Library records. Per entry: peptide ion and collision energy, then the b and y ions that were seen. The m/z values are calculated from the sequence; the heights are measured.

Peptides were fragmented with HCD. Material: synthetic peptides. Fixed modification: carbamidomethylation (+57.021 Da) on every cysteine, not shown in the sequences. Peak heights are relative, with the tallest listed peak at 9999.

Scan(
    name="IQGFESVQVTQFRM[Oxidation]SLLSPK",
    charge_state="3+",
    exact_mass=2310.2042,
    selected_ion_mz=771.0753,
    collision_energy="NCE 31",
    peakList=[(147.11, 2153, "y1"), (242.15, 7084, "b2"), (244.17, 8578, "y2"), (299.17, 2695, "b3"), (331.20, 4050, "y3"), (444.28, 888, "y4"), (662.36, 1208, "y11^2"), (711.89, 1452, "y12^2"), (775.92, 2282, "y13^2"), (825.46, 1615, "y14^2"), (868.97, 3364, "y15^2"), (933.49, 2966, "y16^2"), (947.53, 375, "y8"), (1007.03, 1039, "y17^2"), (1035.54, 9999, "y18^2"), (1099.57, 1174, "y19^2")]
)

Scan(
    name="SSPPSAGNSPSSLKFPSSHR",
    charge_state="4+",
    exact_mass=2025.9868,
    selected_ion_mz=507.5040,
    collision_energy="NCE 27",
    peakList=[(175.07, 1759, "b2"), (175.12, 347, "y1"), (200.11, 94, "y3^2"), (272.12, 197, "b3"), (292.15, 2389, "y5^2"), (365.69, 446, "y6^2"), (369.18, 161, "b4"), (399.21, 399, "y3"), (414.89, 6596, "y11^3"), (429.73, 553, "y7^2"), (443.90, 890, "y12^3"), (456.21, 96, "b5"), (486.27, 501, "y8^2"), (524.60, 111, "y15^3"), (527.25, 269, "b6"), (529.79, 1943, "y9^2"), (573.31, 4165, "y10^2"), (583.29, 2900, "y5"), (585.96, 2927, "y17^3"), (618.31, 6264, "y18^3"), (621.83, 9999, "y11^2"), (665.35, 1037, "y12^2"), (698.31, 466, "b8"), (722.37, 250, "y13^2"), (730.36, 1512, "y6"), (750.88, 365, "y14^2"), (785.34, 252, "b9"), (786.40, 421, "y15^2"), (829.92, 432, "y16^2"), (858.46, 316, "y7"), (878.44, 253, "y17^2"), (882.40, 96, "b10")]
)

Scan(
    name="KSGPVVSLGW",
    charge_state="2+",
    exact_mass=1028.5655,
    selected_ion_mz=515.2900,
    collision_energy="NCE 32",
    peakList=[(205.10, 7338, "y1"), (216.13, 148, "b2"), (262.12, 9999, "y2"), (273.16, 178, "b3"), (328.19, 200, "b7^2"), (375.20, 562, "y3"), (462.23, 459, "y4"), (469.28, 1532, "b5"), (561.30, 151, "y5"), (568.35, 2939, "b6"), (655.38, 2361, "b7"), (768.46, 2854, "b8"), (825.48, 3130, "b9")]
)

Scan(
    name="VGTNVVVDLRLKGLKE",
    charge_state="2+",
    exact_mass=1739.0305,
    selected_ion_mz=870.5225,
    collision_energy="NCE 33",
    peakList=[(148.06, 553, "y1"), (157.10, 1415, "b2"), (258.14, 1365, "b3"), (276.16, 4467, "y2"), (372.19, 6323, "b4"), (389.24, 512, "y3"), (446.26, 2259, "y4"), (471.26, 4978, "b5"), (570.32, 2035, "b6"), (574.36, 1061, "y5"), (635.40, 680, "y11^2"), (676.41, 543, "b13^2"), (684.93, 440, "y12^2"), (687.44, 554, "y6"), (732.95, 931, "b14^2"), (741.95, 1279, "y13^2"), (784.42, 438, "b8"), (792.48, 1121, "y14^2"), (797.00, 1415, "b15^2"), (820.99, 1267, "y15^2"), (843.54, 1286, "y7"), (956.63, 8349, "y8"), (1053.61, 802, "b10"), (1071.65, 4558, "y9"), (1166.69, 342, "b11"), (1170.72, 7245, "y10"), (1269.79, 9999, "y11"), (1294.78, 1622, "b12"), (1351.81, 665, "b13"), (1368.86, 1588, "y12"), (1464.89, 886, "b14"), (1482.90, 504, "y13")]
)

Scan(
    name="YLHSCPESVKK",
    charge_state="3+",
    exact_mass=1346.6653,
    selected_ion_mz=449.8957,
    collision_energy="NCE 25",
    peakList=[(147.11, 827, "y1"), (187.64, 43, "y3^2"), (231.16, 763, "y4^2"), (251.13, 38, "b4^2"), (275.21, 705, "y2"), (277.15, 1073, "b2"), (331.14, 771, "b5^2"), (344.21, 2267, "y6^2"), (374.28, 577, "y3"), (379.67, 879, "b6^2"), (414.21, 1203, "b3"), (424.22, 202, "y7^2"), (444.19, 965, "b7^2"), (461.31, 4077, "y4"), (467.74, 1163, "y8^2"), (487.71, 219, "b8^2"), (501.25, 267, "b4"), (536.27, 9999, "y9^2"), (590.35, 810, "y5"), (592.81, 1941, "y10^2"), (601.29, 72, "b10^2"), (661.28, 2324, "b5"), (687.40, 2157, "y6"), (758.33, 42, "b6"), (847.43, 273, "y7"), (887.37, 207, "b7"), (934.47, 479, "y8"), (974.40, 114, "b8"), (1073.47, 205, "b9")]
)

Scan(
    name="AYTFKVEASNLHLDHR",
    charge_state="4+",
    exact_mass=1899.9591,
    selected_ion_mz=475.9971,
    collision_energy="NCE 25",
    peakList=[(175.12, 248, "y1"), (235.11, 1017, "b2"), (312.18, 2013, "y2"), (420.22, 158, "b7^2"), (427.20, 181, "y3"), (473.59, 1100, "y12^3"), (522.61, 1429, "y13^3"), (531.78, 672, "y9^2"), (540.29, 240, "y4"), (556.29, 9999, "y14^3"), (596.30, 1352, "y10^2"), (610.65, 1830, "y15^3"), (611.32, 518, "b5"), (645.83, 1459, "y11^2"), (677.35, 249, "y5"), (709.88, 1093, "y12^2"), (710.39, 528, "b6")]
)

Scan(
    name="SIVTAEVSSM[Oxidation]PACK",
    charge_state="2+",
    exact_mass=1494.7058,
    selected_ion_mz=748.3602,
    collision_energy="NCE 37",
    peakList=[(147.11, 692, "y1"), (201.12, 8476, "b2"), (300.19, 1232, "b3"), (307.14, 3481, "y2"), (378.18, 878, "y3"), (472.28, 289, "b5"), (475.23, 9999, "y4"), (601.32, 254, "b6"), (622.27, 606, "y5"), (709.30, 958, "y6"), (796.33, 2041, "y7"), (895.40, 1017, "y8"), (1024.44, 635, "y9"), (1095.48, 469, "y10"), (1196.53, 489, "y11"), (1295.60, 111, "y12")]
)

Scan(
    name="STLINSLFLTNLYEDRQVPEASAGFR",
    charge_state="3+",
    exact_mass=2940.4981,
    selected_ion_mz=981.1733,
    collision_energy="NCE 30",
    peakList=[(175.12, 587, "y1"), (189.09, 1133, "b2"), (302.17, 3318, "b3"), (379.21, 109, "y3"), (415.26, 889, "b4"), (417.71, 193, "y8^2"), (467.24, 161, "y9^2"), (529.30, 136, "b5"), (608.32, 1163, "y6"), (609.32, 3056, "y11^2"), (616.33, 565, "b6"), (666.84, 831, "y12^2"), (731.36, 531, "y13^2"), (812.89, 1063, "y14^2"), (834.41, 2558, "y8"), (869.43, 945, "y15^2"), (926.45, 1794, "y16^2"), (933.48, 193, "y9"), (976.98, 4602, "y17^2"), (1033.52, 4921, "y18^2"), (1061.54, 167, "y10"), (1107.05, 9999, "y19^2"), (1163.59, 3952, "y20^2"), (1207.11, 4836, "y21^2"), (1217.64, 460, "y11"), (1264.13, 9296, "y22^2"), (1320.67, 2666, "y23^2"), (1377.22, 384, "y24^2")]
)

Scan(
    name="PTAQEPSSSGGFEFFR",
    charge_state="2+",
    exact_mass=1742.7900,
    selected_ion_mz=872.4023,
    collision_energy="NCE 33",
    peakList=[(175.12, 1356, "y1"), (199.11, 1706, "b2"), (270.14, 1307, "b3"), (398.20, 2379, "b4"), (469.26, 627, "y3"), (527.25, 2614, "b5"), (609.28, 1282, "y11^2"), (802.39, 468, "y6"), (859.41, 1022, "y7"), (946.44, 536, "y8"), (1033.47, 781, "y9"), (1120.51, 808, "y10"), (1217.56, 9999, "y11"), (1346.60, 1758, "y12"), (1474.66, 710, "y13"), (1545.70, 779, "y14")]
)